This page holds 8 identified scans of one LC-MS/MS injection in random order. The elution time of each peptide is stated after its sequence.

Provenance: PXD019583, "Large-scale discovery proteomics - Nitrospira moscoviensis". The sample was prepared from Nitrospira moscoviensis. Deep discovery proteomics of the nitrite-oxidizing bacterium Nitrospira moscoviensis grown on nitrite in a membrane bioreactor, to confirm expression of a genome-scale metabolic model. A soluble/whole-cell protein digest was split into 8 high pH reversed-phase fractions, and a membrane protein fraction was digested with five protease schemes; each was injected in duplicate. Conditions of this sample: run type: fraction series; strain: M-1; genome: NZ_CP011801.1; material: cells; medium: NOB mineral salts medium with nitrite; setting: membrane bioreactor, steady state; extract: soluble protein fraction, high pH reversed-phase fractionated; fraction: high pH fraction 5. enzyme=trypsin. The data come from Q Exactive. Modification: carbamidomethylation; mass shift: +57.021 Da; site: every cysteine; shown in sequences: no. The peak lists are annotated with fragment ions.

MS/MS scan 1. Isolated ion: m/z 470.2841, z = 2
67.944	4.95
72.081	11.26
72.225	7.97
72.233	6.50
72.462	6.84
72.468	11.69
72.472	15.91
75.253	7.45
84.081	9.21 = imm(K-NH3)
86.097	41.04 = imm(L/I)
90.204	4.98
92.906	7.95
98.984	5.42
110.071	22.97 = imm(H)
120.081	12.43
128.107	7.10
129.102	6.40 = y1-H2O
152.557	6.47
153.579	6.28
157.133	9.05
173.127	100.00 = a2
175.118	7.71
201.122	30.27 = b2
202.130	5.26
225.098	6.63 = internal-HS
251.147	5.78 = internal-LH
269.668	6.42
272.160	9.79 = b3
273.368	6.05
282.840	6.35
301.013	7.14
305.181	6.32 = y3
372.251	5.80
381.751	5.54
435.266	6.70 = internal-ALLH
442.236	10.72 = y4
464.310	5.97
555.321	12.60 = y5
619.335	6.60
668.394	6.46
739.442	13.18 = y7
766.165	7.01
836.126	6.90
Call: SLALLHSAK (prob. 99%)
Retention time: 21.3 min

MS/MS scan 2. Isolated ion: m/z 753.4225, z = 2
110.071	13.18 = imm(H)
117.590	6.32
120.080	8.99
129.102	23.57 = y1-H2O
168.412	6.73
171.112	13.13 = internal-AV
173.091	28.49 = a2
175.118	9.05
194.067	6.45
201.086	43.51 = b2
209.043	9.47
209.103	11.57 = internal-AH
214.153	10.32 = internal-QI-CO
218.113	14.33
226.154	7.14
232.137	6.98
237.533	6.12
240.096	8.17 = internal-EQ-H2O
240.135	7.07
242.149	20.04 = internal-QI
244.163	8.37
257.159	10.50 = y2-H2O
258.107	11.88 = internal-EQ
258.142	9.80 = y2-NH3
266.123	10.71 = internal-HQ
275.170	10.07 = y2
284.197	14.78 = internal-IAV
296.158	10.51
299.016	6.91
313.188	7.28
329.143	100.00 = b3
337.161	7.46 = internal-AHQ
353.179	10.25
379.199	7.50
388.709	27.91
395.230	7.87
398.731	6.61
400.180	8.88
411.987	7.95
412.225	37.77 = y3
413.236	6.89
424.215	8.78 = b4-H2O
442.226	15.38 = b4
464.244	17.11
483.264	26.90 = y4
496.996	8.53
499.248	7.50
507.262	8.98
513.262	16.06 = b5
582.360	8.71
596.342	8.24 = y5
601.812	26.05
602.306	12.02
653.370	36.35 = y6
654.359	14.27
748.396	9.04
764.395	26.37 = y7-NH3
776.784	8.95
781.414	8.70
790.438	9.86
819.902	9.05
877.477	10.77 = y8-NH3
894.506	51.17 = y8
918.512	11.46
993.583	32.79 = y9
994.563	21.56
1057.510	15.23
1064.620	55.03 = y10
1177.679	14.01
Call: AEQIAVLQGLAHQK (prob. 99%)
Retention time: 50.2 min

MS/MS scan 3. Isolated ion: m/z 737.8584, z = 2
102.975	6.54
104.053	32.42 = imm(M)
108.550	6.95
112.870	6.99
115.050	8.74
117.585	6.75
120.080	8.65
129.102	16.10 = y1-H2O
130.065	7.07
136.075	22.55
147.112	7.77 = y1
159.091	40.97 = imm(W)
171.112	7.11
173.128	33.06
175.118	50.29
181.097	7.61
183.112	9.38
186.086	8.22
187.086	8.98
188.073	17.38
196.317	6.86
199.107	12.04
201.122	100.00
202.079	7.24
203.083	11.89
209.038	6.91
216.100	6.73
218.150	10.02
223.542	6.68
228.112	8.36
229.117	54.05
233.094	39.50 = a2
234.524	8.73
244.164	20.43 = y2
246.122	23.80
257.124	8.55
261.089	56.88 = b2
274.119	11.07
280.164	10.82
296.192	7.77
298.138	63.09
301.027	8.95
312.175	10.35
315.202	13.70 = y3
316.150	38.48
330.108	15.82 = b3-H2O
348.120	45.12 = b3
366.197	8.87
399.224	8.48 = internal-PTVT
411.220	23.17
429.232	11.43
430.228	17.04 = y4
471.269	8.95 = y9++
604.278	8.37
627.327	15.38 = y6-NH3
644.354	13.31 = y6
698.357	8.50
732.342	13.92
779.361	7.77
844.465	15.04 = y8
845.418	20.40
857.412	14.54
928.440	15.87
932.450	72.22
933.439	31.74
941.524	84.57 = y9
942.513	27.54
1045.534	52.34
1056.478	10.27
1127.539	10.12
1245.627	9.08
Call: MESWPTVTLDAPK (prob. 90%)
Looks chimeric with: DLSILSLQEYHR/2 at m/z 737.38, with 175.118 is y1, 229.117 is b2, 312.175 is y2, 316.150 is b3, 429.232 is b4, 604.278 is y4, 732.342 is y5, 845.418 is y6, 932.450 is y7, 1045.534 is y8
Retention time: 70.8 min

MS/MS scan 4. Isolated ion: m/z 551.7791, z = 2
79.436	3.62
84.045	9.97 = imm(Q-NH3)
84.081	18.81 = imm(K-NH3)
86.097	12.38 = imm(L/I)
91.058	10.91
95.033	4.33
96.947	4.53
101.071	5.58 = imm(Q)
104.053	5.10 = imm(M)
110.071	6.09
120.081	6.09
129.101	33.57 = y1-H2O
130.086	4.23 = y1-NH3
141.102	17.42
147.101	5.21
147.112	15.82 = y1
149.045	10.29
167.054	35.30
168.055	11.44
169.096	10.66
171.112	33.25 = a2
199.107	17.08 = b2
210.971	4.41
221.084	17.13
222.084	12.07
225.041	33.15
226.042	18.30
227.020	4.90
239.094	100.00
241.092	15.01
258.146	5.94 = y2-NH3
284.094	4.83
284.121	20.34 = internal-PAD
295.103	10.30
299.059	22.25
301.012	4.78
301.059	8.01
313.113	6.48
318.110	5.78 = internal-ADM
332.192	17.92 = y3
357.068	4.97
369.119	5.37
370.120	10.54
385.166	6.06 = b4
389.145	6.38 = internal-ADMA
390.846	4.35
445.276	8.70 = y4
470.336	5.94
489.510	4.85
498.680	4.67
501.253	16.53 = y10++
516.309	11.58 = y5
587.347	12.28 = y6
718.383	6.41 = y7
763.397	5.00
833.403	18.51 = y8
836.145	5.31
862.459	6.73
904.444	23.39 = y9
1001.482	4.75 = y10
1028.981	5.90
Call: TPADMAAIGQK (prob. 99%)
Retention time: 30.7 min

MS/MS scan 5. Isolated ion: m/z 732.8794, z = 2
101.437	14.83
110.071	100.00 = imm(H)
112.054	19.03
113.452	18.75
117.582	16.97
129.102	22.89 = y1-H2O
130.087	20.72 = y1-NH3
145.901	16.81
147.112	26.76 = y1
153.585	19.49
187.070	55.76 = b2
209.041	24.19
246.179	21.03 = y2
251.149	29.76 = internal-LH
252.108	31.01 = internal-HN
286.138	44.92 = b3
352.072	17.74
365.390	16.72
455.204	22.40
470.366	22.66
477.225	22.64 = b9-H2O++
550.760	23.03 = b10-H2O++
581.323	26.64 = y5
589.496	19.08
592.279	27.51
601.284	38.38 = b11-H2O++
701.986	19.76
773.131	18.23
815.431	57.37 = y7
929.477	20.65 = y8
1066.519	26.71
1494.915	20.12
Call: EGVLHNPHSFTVK (prob. 99%)
Retention time: 28.1 min

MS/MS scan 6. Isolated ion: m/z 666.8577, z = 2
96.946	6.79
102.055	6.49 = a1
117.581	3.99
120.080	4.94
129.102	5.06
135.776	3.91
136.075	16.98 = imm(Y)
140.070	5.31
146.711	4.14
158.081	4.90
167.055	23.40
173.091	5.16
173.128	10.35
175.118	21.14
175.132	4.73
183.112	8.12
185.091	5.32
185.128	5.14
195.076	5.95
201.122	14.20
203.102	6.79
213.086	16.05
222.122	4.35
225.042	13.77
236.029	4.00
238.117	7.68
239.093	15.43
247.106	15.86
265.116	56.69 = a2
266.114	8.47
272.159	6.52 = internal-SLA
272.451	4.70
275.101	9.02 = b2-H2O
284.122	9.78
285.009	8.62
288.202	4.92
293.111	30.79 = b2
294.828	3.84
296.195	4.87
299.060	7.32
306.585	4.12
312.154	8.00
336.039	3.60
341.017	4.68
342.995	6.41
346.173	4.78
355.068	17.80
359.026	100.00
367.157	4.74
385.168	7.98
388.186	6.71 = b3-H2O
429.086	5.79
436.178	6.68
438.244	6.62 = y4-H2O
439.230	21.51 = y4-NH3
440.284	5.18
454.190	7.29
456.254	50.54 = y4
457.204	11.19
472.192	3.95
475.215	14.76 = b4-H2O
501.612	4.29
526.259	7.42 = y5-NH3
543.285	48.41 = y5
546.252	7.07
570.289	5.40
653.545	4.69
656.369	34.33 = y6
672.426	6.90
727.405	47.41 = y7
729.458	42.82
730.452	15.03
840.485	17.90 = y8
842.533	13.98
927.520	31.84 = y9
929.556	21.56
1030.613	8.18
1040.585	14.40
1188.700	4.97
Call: EYLSLALSPPRS (prob. 99%)
Retention time: 67.0 min

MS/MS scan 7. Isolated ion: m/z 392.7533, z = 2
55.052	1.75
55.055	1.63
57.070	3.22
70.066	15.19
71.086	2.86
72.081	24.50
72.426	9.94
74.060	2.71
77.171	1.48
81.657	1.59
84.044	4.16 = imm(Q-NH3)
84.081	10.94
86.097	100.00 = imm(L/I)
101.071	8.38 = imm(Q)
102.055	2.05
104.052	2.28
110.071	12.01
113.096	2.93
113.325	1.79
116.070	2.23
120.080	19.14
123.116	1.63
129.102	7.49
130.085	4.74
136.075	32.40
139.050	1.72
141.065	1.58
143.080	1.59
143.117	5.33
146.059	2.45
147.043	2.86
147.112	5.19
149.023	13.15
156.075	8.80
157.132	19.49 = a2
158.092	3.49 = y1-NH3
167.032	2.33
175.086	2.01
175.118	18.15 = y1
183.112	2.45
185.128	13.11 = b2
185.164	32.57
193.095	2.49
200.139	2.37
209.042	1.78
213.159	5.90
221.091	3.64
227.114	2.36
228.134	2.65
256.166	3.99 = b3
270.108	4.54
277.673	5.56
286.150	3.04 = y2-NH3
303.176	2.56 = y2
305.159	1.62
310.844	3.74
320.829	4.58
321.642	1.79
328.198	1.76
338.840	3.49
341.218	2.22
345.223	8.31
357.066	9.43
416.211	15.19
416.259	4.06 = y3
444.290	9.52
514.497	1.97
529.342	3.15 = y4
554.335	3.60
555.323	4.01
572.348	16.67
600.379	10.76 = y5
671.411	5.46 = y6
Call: LAALIQR (prob. 95%)
Retention time: 28.3 min

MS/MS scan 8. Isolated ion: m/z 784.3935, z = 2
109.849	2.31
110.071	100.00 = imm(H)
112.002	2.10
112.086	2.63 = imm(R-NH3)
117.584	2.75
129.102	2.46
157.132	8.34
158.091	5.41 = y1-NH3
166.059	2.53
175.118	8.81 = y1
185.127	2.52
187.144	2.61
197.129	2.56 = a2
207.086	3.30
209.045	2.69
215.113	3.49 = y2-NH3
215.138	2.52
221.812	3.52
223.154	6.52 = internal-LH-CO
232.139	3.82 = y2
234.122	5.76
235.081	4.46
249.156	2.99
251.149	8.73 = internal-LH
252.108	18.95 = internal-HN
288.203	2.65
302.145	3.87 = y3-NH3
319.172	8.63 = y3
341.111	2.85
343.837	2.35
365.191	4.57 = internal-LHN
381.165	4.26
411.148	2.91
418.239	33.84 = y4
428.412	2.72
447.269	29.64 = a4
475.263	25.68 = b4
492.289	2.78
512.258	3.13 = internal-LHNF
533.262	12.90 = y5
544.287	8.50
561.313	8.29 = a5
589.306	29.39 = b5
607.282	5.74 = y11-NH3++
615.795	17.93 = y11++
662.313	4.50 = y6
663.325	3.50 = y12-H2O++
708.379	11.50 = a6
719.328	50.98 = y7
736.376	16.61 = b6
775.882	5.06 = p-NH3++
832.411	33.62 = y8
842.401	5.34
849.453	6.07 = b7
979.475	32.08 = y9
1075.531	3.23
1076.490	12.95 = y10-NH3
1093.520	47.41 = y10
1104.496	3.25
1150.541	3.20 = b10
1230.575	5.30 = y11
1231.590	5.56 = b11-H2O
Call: [-17.0265]-QILHNFIGEDVSGR (prob. 99%)
Retention time: 75.5 min